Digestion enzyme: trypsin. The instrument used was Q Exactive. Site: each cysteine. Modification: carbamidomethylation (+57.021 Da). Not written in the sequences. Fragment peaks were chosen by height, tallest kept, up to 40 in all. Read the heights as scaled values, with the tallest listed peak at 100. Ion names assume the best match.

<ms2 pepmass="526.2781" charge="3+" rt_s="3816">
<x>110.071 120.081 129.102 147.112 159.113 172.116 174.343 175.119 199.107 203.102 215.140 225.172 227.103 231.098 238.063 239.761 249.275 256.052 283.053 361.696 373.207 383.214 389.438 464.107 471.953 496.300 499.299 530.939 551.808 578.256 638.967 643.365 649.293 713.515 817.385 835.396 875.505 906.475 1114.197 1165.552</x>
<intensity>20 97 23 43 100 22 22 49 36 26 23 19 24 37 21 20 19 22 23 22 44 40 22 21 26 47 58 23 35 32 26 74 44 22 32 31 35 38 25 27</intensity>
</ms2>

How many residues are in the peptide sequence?
Number of residues: 13.

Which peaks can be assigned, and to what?
120.081 imm. F, 643.365 y5, 175.119 y1, 496.300 y4, 649.293 b5, 383.214 y3, 817.385 b7-H2O, 578.256 b4, 835.396 b7, 110.071 imm. H

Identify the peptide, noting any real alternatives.
YREEAVSVFLAHR (very strong)

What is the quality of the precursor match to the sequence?
By calculation the m/z is 526.2792, which means an error of -2.1 ppm.

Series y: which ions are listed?
y1, y3, y4 and y5.

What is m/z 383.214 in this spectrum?
m/z 383.214 is due to y3, that is, the last 3 residues (AHR), charge 1+.

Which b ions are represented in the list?
b4, b5 and b7.